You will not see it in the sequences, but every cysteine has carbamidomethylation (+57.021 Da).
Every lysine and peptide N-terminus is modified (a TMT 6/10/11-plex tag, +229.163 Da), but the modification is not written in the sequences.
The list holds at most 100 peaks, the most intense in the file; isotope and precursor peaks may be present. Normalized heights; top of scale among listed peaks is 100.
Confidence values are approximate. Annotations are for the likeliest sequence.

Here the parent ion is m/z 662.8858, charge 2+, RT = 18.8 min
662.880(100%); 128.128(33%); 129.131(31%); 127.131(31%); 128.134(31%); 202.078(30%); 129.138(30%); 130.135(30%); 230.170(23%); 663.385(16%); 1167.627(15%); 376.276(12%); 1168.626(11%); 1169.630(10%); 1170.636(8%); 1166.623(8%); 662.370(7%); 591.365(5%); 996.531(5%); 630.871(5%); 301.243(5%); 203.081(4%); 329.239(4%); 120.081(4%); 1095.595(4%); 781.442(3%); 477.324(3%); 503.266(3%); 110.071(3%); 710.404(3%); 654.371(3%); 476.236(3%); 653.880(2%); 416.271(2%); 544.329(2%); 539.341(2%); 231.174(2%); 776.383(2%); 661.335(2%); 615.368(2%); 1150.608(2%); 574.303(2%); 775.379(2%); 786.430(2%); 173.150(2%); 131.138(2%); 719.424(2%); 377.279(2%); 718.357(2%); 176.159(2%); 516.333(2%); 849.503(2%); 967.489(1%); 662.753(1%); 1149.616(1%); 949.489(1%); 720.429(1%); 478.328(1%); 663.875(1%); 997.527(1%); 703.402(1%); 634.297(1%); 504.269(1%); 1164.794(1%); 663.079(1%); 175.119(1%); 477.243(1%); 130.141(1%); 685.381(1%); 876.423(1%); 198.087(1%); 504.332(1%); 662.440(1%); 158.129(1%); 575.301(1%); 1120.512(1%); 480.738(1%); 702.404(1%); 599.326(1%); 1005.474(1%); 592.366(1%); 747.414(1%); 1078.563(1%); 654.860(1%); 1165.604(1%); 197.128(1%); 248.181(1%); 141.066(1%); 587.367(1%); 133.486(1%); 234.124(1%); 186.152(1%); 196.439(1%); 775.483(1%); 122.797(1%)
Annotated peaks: 376.276 y1 +K; 539.341 y2 +Y; 710.404 y4 +GN; 781.442 y5 +A; 996.531 y7 +SQ; 329.239 b1 +V; 416.271 b2 +S; 544.329 b3 +Q; 615.368 b4 +A; 786.430 b6 +GN; 949.489 b7 +Y; 301.243 a1; 516.333 a3; 653.880 parent-H2O++; 654.371 parent-NH3++; 230.170 cleaved tag; 127.131 reporter; 128.128 reporter; 128.134 reporter; 129.131 reporter; 129.138 reporter; 130.135 reporter; 130.141 reporter; 131.138 reporter; 231.174 cleaved tag isotope; 377.279 y1 isotope; 997.527 y7 isotope
Possible peptides:
1. VSQAGNYK, near certain, 98%
PTMs: only the fixed ones | Chemical formula: C53[13C]8H99N13[15N]2O17 | Calculated monoisotopic mass: 1323.7552 Da | Precursor error: +1.4 ppm | Matched intensity: 47% | Bond coverage: 6 of 7 | From protein: SusE outer membrane protein domain-containing protein (EU348_09375, A0A411DLY6) | Observed mass: 1323.757 Da | Order taken from the database: G5-N6

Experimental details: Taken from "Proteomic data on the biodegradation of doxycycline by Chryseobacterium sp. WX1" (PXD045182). Origin (species): Chryseobacterium sp. P567. Digestion of the proteins employed trypsin. Fragmentation was carried out by HCD, with Orbitrap Exploris 480 as the instrument.